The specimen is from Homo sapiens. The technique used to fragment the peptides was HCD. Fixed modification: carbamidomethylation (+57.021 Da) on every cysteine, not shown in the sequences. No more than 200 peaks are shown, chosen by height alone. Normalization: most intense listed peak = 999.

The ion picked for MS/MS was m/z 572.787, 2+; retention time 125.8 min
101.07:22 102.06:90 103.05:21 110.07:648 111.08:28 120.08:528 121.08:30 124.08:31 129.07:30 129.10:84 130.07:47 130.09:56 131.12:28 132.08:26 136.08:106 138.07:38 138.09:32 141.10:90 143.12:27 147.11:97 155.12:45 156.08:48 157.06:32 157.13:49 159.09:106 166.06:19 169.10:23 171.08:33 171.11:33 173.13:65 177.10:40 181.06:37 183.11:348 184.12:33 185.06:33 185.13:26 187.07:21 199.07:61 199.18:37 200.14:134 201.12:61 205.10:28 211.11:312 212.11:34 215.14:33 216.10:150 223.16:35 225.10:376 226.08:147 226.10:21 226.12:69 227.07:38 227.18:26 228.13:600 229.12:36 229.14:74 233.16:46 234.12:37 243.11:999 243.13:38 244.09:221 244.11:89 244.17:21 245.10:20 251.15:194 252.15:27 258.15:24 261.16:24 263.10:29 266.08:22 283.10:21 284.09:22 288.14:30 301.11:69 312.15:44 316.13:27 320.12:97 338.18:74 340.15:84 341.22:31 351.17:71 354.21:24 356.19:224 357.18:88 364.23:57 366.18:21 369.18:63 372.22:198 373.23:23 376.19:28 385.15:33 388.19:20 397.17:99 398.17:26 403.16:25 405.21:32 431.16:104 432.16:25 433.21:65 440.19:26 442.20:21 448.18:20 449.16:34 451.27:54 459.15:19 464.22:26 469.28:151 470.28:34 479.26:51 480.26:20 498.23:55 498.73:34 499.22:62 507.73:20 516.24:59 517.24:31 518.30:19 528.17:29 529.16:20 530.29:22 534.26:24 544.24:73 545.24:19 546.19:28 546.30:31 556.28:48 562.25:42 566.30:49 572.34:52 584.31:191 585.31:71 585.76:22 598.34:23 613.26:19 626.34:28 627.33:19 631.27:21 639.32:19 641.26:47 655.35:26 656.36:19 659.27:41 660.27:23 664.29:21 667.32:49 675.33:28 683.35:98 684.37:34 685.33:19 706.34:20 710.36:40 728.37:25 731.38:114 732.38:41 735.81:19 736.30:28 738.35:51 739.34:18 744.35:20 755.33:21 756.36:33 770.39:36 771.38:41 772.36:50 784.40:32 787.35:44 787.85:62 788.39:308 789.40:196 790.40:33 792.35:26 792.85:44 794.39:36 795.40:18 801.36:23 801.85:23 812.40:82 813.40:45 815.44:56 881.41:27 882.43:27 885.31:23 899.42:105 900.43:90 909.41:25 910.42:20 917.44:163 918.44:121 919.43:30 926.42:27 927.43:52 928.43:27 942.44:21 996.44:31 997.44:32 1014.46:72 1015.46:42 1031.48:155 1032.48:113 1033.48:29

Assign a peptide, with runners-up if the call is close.
INEGFDLLHS (very high, 99%)

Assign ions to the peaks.
243.11 -> y2 | 110.07 -> Imm-H | 228.13 -> b2 | 120.08 -> Imm-F | 225.10 -> y2-H2O | 211.11 -> b2-NH3 | 788.39 -> y7 | 356.19 -> y3 | 244.09 -> NE internal | 789.40 -> y7 isotope | 251.15 -> LH internal | 584.31 -> y5 | 917.44 -> y8 | 1031.48 -> y9 | 469.28 -> y4 | 216.10 -> NE-CO internal | 226.08 -> NE-H2O internal | 200.14 -> a2 | 918.44 -> y8 isotope | 731.38 -> y6 | 1032.48 -> y9 isotope | 899.42 -> y8-H2O | 397.17 -> b4-NH3 | 320.12 -> GFD internal | 900.43 -> y8-H2O isotope | 102.06 -> Imm-E | 244.11 -> y2 isotope | 357.18 -> b3 | 340.15 -> b3-NH3 | 229.14 -> b2 isotope | 338.18 -> y3-H2O | 544.24 -> b5-NH3 | 1014.46 -> y9-NH3 | 585.31 -> y5 isotope | 301.11 -> NEG internal | 433.21 -> GFDL internal | 201.12 -> DL-CO internal | 516.24 -> y9++ | 364.23 -> LLH internal | 451.27 -> y4-H2O | 479.26 -> DLLH internal | 772.36 -> b7-NH3 | 566.30 -> y5-H2O | 1015.46 -> y9-NH3 isotope | 659.27 -> b6-NH3 | 732.38 -> y6 isotope | 177.10 -> GF-CO internal | 199.18 -> LL-CO internal | 770.39 -> y7-H2O | 229.12 -> DL internal | 223.16 -> LH-CO internal | 212.11 -> b2-NH3 isotope | 449.16 -> EGFD internal | 470.28 -> y4 isotope | 790.40 -> y7 2nd isotope | 121.08 -> Imm-F isotope | 263.10 -> FD internal | 1033.48 -> y9 2nd isotope | 205.10 -> GF internal | 376.19 -> FDL internal | 111.08 -> Imm-H isotope | 252.15 -> LH internal isotope | 398.17 -> b4-NH3 isotope | 227.18 -> LL internal | 660.27 -> b6-NH3 isotope | 226.10 -> y2-H2O isotope | 283.10 -> NEG-H2O internal | 187.07 -> EG internal | 480.26 -> DLLH internal isotope | 507.73 -> y9-NH3++ | 245.10 -> NE internal isotope | 448.18 -> NEGF internal | 545.24 -> b5-NH3 isotope

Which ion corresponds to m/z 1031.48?
m/z 1031.48 represents y9, namely the last 9 residues (NEGFDLLHS), charge 1+.

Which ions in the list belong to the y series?
y2, y3, y4, y5, y6, y7, y8 and y9.

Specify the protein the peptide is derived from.
Alcohol dehydrogenase 1A (ADH1A, P07327), residues 356 to 365 (other genes whose proteins hold it: 1).